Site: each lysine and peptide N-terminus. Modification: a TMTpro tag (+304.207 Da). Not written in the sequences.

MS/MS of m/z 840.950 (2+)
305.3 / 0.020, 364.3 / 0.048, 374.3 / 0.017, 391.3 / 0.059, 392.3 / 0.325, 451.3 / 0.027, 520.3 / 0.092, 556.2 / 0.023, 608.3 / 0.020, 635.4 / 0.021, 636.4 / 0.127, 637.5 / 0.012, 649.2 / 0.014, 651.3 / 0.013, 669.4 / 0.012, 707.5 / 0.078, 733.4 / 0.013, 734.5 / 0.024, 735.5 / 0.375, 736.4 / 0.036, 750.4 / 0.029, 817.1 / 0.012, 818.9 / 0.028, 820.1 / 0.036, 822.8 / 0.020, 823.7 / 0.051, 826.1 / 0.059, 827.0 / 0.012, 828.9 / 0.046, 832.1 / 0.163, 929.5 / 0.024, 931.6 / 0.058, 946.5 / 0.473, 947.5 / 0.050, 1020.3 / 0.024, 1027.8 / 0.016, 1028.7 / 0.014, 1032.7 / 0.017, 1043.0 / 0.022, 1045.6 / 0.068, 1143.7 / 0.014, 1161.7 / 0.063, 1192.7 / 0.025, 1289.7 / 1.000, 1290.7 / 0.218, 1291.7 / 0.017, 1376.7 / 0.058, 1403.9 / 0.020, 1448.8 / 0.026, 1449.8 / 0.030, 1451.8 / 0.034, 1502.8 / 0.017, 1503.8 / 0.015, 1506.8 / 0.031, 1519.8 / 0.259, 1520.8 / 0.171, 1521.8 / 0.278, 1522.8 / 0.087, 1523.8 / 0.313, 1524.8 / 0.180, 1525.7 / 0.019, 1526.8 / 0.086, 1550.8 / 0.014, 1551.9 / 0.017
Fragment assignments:
* 391.3 = y3
* 520.3 = y4
* 750.4 = y6
* 946.5 = y8
* 1045.6 = y9
* 1192.7 = y10
* 1289.7 = y11
* 392.3 = b1
* 636.4 = b3
* 735.5 = b4
* 931.6 = b6
* 1032.7 = b7
* 1161.7 = b8
* 1403.9 = b10
* 1506.8 = b11
* 929.5 = y8-NH3
* 1143.7 = b8-H2O
* 364.3 = a1
* 608.3 = a3
* 707.5 = a4
* 832.1 = parent-H2O 2+
* 637.5 = b3 isotope
* 736.4 = b4 isotope
* 947.5 = y8 isotope
ID: SPFVPVTEELCR, 99%
Elemental formula: C69[13C]7H122N16[15N]2O22S | Theoretical neutral mass: 1679.8877 Da | Matched intensity: 58% | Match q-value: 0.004 | Observed mass: 1679.885 Da | Residues the ladder does not order: P5-V6

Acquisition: The sample was taken from Drosophila melanogaster. Sample details: material: larval brain; extract: streptavidin pull-down of biotinylated proteins. The protein sample was treated with trypsin for digestion. Setup: Orbitrap Fusion Lumos, CID. The fragment scans are low resolution (about ±0.5 m/z).